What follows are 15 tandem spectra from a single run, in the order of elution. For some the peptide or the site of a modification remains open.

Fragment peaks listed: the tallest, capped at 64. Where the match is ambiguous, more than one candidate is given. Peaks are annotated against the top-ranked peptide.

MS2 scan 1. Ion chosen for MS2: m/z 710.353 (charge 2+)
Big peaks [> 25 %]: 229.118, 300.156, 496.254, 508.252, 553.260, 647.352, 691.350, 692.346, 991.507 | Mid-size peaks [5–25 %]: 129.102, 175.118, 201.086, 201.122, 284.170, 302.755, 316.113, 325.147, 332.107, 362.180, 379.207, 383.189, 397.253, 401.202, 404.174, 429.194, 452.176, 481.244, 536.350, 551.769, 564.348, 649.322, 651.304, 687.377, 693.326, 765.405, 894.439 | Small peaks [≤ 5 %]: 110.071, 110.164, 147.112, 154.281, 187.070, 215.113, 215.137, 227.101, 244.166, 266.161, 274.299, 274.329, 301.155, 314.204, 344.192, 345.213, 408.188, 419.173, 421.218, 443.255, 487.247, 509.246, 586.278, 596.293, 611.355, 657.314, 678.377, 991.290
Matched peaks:
129.10 y1-H2O
147.11 y1
201.12 a2
229.12 b2
300.16 b3
316.11 int. DAE
344.19 int. SK[Carbamidomethyl]A
401.20 a4
429.19 b4
487.25 y9-H2O++
496.25 y9++
551.77 y10-H2O++
586.28 int. PESSK[Carbamidomethyl]
596.29 y11++
657.31 int. PESSK[Carbamidomethyl]A
678.38 y6
765.41 y7
894.44 y8
991.51 y9
Proposed peptides:
1) LDAEPESSK[Carbamidomethyl]ATSK - medium, 70%

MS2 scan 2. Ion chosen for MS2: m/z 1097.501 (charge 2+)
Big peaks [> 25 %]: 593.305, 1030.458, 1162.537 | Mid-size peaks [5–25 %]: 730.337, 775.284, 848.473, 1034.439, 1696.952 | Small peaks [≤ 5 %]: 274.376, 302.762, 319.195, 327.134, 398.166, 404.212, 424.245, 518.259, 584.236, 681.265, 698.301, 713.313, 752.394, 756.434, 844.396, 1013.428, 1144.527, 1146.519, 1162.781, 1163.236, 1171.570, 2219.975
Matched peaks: no ion series assigned
Proposed peptides: not identified

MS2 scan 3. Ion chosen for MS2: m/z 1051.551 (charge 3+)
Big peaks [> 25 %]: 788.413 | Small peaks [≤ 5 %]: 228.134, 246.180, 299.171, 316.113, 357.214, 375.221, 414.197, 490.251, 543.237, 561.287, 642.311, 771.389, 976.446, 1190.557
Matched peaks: no ion series assigned
Proposed peptides: unidentified

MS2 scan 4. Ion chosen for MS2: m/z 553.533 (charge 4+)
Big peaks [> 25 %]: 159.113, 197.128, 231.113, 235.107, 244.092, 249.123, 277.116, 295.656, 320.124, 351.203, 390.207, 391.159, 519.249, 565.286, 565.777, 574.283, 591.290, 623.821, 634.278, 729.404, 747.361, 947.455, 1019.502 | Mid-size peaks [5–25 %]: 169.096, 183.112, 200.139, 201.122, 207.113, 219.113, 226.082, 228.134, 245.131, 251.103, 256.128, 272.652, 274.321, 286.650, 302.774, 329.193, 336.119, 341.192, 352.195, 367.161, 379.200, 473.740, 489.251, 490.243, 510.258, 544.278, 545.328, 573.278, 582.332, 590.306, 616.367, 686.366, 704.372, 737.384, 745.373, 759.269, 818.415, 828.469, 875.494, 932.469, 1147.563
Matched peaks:
245.13 b2
352.20 y6++
390.21 y3
489.25 b4
519.25 y4
Proposed peptides:
1) MLFPMALVWMSISLAETNR isolated at M+1 - very low, 35%

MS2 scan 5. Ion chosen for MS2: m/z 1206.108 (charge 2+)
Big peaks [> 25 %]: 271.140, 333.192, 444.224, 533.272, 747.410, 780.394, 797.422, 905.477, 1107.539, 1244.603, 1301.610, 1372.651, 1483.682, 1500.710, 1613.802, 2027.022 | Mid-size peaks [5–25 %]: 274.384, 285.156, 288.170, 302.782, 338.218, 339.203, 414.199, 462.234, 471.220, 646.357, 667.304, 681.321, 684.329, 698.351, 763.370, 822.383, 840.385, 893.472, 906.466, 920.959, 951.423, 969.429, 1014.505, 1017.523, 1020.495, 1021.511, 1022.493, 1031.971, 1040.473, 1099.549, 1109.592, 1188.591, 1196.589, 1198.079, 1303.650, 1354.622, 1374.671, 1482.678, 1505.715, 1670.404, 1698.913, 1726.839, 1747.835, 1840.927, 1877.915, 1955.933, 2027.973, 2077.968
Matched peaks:
271.14 b3
285.16 int. NGI
333.19 y2
414.20 int. IADN
444.22 y3-H2O
462.23 y3
533.27 y4
646.36 y5
667.30 b7-NH3
684.33 b7
747.41 y6
780.39 b8-NH3
797.42 b8
893.47 b9-NH3
905.48 y8
920.96 y17++
1020.50 y9
1021.51 b10-NH3
1107.54 y10
1109.59 b11
1196.59 precursor-H2O++
1244.60 y11
1301.61 y12
1303.65 b13
1354.62 y13-H2O
1372.65 y13
1482.68 y14-H2O
1483.68 y14-NH3
1500.71 y14
1505.72 b15
1613.80 y15
1747.84 b18-NH3
1840.93 y17
1877.92 b19
1955.93 y18
2027.02 y19
Proposed peptides:
1) VNGIADNLIQAGHSDSATIAEWK isolated at M+1 - high, 99%
Monoisotopic mass: 2409.1925 Da
Stretches of unproven order: V1-G3, S16-A17, W22-K23

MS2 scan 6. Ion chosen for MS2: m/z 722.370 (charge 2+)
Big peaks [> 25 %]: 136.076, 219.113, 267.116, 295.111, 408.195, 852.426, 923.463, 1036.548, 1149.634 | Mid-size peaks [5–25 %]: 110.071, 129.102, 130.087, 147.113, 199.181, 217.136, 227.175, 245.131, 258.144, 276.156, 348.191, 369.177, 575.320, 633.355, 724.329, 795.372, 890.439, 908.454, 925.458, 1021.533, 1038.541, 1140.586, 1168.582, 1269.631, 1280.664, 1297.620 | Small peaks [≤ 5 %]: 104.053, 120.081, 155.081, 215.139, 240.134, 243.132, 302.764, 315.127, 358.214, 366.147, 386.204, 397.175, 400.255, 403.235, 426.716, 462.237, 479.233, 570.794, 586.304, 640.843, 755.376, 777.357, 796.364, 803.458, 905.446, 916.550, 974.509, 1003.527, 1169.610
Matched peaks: no ion series assigned
Proposed peptides: no reliable match

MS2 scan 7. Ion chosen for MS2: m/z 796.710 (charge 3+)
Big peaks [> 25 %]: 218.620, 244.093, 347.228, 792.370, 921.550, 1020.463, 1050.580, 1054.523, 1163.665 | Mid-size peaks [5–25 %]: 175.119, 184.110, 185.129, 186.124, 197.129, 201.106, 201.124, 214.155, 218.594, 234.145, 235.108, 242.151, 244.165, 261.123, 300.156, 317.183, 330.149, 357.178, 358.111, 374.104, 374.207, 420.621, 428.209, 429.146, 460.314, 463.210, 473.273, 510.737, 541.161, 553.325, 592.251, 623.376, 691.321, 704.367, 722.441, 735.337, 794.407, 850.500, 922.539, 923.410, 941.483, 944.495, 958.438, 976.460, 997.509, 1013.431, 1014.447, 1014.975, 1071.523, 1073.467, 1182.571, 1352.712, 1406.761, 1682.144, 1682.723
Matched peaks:
175.12 y1
214.16 a2
242.15 b2
330.15 int. PMT
357.18 int. VEQ
374.21 int. IPY
463.21 y3
510.74 y8++
541.16 int. M[Oxidation]DYD
592.25 y4
691.32 y5
735.34 int. PYIVM[Oxidation]D
792.37 y6
923.41 y7
1020.46 y8
Proposed peptides:
1) QIPYIVM[Oxidation]DYDIPMTVEQC[Carbamidomethyl]R isolated at M+1 - fairly high, 90%
Monoisotopic mass: 2386.1007 Da
Protein: NADH dehydrogenase [ubiquinone] 1 alpha subcomplex subunit 6 (ND-B14, Q7JZK1)
Stretches of unproven order: Q1-I2, P3-I11, Q17-C18

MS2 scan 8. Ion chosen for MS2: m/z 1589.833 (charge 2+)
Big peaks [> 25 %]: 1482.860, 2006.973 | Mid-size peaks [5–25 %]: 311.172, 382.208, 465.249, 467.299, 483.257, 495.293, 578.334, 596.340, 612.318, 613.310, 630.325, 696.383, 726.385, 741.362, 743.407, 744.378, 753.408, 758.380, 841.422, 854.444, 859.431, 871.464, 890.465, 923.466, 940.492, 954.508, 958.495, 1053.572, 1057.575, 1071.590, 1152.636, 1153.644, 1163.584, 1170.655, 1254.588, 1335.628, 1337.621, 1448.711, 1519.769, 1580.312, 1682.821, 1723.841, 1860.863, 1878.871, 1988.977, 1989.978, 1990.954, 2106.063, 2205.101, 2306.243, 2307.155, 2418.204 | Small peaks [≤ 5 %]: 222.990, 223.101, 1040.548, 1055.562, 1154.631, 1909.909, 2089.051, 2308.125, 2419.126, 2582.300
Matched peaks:
311.17 int. PVN
382.21 int. PVNA
467.30 a5
483.26 int. PVNAT
495.29 b5
578.33 b6-H2O
596.34 b6
630.33 int. PVNATF
696.38 y6
726.39 b7-NH3
743.41 b7
753.41 y7
854.44 b8-NH3
871.46 b8
890.47 y8
954.51 b9-H2O
1053.57 b10-H2O
1071.59 b10
1152.64 b11-H2O
1153.64 b11-NH3
1163.58 y10
1170.66 b11
1335.63 y12
1448.71 y13
1519.77 y14
1580.31 precursor-NH3++
1682.82 y15
1909.91 y17
1988.98 y18-H2O
1989.98 y18-NH3
2006.97 y18
2089.05 y19-NH3
2106.06 y19
2205.10 y20
Proposed peptides:
1) IPVNATFQTVVPNIYAIGDC[Carbamidomethyl]IHGPMLAHK isolated at M+2 - high, 99%
Monoisotopic mass: 3175.6311 Da
Protein: Dihydrolipoyl dehydrogenase (Dld, Q9VVL7)
Stretches of unproven order: I1-A5, N13-I14, G18-D19, C20-I21, P24-K29

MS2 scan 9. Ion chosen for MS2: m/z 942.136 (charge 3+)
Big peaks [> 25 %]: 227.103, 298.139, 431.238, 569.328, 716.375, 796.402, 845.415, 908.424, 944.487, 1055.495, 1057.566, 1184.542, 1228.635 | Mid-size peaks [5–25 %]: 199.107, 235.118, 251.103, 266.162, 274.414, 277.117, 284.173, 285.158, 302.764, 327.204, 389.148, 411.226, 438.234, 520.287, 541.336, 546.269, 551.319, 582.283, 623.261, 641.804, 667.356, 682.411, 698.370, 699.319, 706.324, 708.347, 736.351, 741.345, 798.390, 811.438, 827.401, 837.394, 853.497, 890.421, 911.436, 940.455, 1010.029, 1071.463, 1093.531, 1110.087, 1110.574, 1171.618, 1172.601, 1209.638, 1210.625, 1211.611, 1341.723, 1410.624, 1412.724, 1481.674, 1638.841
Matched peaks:
199.11 int. EP-CO
227.10 int. EP
235.12 int. PH
266.16 y2-H2O
277.12 int. FE
284.17 y2
285.16 int. LGN
298.14 int. PEA
327.20 int. NLV
389.15 b3
411.23 int. PEAL
431.24 y3
520.29 y9-H2O++
546.27 y4
623.26 b5
667.36 int. PHLTAF
698.37 y6-H2O
708.35 a6
716.38 y6
736.35 b6
741.35 b13++
827.40 y7-H2O
837.39 b7
845.42 y7
890.42 b8-H2O
908.42 b8
944.49 y8
1055.50 b9
1057.57 y9
1171.62 y10
1184.54 b10
1210.63 y11-H2O
1211.61 y11-NH3
1228.64 y11
1341.72 y12
1410.62 b12
1481.67 b13
1638.84 y15
Proposed peptides:
1) IC[Carbamidomethyl]DPHLTAFEPEALGNLVEGIDFHK isolated at M+2 - high, 99%
Monoisotopic mass: 2821.3745 Da
Protein: Calcium/calmodulin-dependent protein kinase type II alpha chain (CaMKII, Q00168)
Stretches of unproven order: I1-D3, P4-H5, P11-E12, G20-I21, H24-K25

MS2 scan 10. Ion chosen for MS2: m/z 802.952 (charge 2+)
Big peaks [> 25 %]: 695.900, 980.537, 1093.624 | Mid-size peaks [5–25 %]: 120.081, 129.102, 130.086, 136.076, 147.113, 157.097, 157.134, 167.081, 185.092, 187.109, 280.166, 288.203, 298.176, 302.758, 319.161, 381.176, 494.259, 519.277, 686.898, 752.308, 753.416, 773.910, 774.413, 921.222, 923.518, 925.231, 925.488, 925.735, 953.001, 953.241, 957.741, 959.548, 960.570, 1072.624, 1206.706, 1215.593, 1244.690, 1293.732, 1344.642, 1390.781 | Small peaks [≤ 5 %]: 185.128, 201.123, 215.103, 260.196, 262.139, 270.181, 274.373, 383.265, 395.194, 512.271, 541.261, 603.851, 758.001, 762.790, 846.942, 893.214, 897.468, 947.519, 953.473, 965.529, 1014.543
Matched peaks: no ion series assigned
Proposed peptides: unidentified

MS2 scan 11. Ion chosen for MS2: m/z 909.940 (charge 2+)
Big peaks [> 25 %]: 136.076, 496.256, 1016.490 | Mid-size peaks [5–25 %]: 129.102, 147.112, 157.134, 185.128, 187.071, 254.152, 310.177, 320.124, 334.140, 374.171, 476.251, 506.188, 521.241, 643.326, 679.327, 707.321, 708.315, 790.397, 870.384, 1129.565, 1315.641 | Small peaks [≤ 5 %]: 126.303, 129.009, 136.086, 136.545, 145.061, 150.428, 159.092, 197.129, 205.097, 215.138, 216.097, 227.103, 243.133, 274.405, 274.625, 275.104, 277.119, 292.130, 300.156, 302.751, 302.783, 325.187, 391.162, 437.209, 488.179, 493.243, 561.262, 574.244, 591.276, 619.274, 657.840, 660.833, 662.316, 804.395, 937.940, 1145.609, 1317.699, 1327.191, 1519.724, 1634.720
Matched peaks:
129.10 y1-H2O
136.08 Y immonium
147.11 y1
157.13 a2
159.09 W immonium
185.13 b2
187.07 int. AN[Deamidated]
205.10 int. GF
215.14 int. EI-CO
227.10 int. PE
243.13 int. EI
277.12 int. EF
300.16 b3
310.18 y2
320.12 int. N[Deamidated]GF
334.14 int. FGE
374.17 int. PEF
391.16 int. AN[Deamidated]GF
496.26 y3
521.24 int. PEFF
561.26 b6
643.33 y4
707.32 int. PEFFW
790.40 y5
870.38 int. PEFFWY
1016.49 y7
1129.57 y8
1315.64 y10
1519.72 y12
Proposed peptides:
1) LAN[Deamidated]GFGEIPEFFWYK - high, 99%
Monoisotopic mass: 1817.8665 Da
Protein: Larval serum protein 1 gamma chain (Lsp1gamma, P11997)
Stretches of unproven order: L1-A2, G4-F5, P9-E10

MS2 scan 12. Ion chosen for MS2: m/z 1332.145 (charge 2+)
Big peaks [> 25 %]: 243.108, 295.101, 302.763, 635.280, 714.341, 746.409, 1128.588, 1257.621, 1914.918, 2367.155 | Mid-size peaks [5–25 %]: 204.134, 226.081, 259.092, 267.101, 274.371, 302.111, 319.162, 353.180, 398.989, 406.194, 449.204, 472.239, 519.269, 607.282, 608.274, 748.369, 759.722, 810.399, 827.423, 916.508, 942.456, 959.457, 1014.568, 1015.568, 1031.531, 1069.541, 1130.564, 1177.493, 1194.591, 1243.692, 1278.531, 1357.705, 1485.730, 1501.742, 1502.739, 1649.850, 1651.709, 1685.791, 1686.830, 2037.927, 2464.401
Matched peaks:
204.13 y2
302.11 int. DW
319.16 y3
406.19 y4
449.20 b4
519.27 y5
607.28 a5
635.28 b5
746.41 y8
748.37 b6
916.51 y10
959.46 b8-H2O
1031.53 y11
1128.59 y12
1257.62 y13
1485.73 y15
1685.79 y17
1914.92 y19
Proposed peptides:
1) GYLDWITQAEDIEPDAVGGLISDGK isolated at M+1 - high, 99%
Monoisotopic mass: 2661.2810 Da
Protein: Voltage-dependent calcium channel type D subunit alpha-1 (Ca-alpha1D, Q24270)
Stretches of unproven order: G1-D4, T7-Q8, A9-E10, D11-I12, A16-V17, G18-L20, G24-K25

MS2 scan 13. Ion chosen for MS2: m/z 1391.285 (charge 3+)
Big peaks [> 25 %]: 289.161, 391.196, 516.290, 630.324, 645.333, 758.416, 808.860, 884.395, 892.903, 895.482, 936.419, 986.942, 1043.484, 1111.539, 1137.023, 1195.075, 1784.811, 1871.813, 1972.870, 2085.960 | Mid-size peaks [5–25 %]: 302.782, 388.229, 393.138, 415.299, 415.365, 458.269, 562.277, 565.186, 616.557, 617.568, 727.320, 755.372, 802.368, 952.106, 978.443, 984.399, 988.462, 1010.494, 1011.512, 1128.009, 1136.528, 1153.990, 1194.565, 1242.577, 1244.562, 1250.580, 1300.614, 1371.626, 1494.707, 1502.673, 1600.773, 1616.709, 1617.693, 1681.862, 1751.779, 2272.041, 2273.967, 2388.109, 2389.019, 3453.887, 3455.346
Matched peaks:
289.16 y2
388.23 y3
391.20 b3
393.14 int. NYD
516.29 y4
645.33 y5
758.42 y6
808.86 y13++
884.40 y15-NH3++
892.90 y15++
936.42 y16++
986.94 y17++
1010.49 y8
1043.48 y18++
1111.54 y9
1128.01 y19-NH3++
1136.53 y19++
1137.02 y19++ iso1
1242.58 y10
1250.58 y21++
1371.63 y11
1502.67 y12
1616.71 y13
1784.81 y15
1972.87 y17
2085.96 y18
2272.04 y19
Proposed peptides:
1) YINYDGDIDDEEEVLDWLTSPANMEMTDHIEQVNR isolated at M+2 - high, 99%
Monoisotopic mass: 4168.8154 Da
Protein: Hulk, isoform F (hlk, E1JGY6)
Stretches of unproven order: Y1-N3, Y4-V14, L15-D16, P21-A22, D28-H29, N34-R35

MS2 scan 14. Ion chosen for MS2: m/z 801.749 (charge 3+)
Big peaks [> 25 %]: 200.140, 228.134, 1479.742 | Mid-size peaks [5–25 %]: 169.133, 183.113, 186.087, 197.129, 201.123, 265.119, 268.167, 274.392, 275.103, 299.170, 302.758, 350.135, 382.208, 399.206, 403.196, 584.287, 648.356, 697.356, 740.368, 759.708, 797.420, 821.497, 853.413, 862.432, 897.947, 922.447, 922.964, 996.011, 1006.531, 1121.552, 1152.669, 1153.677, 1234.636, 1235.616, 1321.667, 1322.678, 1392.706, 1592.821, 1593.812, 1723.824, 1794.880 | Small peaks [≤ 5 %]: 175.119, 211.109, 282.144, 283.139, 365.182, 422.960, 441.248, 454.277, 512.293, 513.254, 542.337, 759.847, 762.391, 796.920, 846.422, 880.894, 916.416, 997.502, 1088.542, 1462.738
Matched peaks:
169.13 int. PV-CO
183.11 int. IS-H2O
186.09 int. AN
197.13 int. PV
200.14 a2
201.12 int. IS
211.11 b2-NH3
228.13 b2
268.17 int. PVA
282.14 b3-NH3
283.14 int. ANP
299.17 b3
382.21 int. ANPV
399.21 int. PVAM
454.28 y4
512.29 int. PVAMI
648.36 y5
740.37 y13++
762.39 y6
796.92 y14++
797.42 y14++ iso1
862.43 y15++
897.95 y16++
996.01 y18++
1006.53 y8
1088.54 y20++
1121.55 y9
1234.64 y10
1321.67 y11
1322.68 y11 iso1
1392.71 y12
1479.74 y13
1592.82 y14
1593.81 y14 iso1
1794.88 y16
Proposed peptides:
1) NIANPVAMISASIDMLNH[Carbamidomethyl]LGHK - fairly high, 85%
Monoisotopic mass: 2402.2199 Da
Protein: Isocitrate dehydrogenase (NAD(+)) 3 non-catalytic subunit gamma, isoform A (Idh3g, Q8MT18)
Stretches of unproven order: N1-I2, P5-V6, M15-L16, L19-K22

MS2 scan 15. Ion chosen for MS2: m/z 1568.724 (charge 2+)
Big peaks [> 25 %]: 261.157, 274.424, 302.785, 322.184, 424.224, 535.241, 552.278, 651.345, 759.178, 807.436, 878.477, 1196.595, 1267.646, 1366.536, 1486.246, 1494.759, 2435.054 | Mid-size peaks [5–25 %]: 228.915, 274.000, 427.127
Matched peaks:
261.16 y2
424.22 y3
535.24 y4-NH3
552.28 y4
651.35 y5
807.44 y7
878.48 y8
1196.60 y11
1267.65 y12
1494.76 y14
Proposed peptides:
1) DSIENDLDMANFFENLAGNFAGVVQYNK isolated at M+1 - medium, 65%
2) DSIEN[Deamidated]DLDMANFFENLAGNFAGVVQYNK - very low, 10%
3) DSIENDLDMAN[Deamidated]FFENLAGNFAGVVQYNK - very low, 10%
Either deamidation, or the instrument picked a heavier isotope.

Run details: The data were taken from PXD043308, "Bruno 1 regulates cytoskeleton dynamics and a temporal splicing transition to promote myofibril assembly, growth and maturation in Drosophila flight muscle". Sample origin: Drosophila melanogaster. Sample details: material: flight muscle. Proteolysis was carried out with trypsin. Instrument = Q Exactive HF; fragmentation = HCD.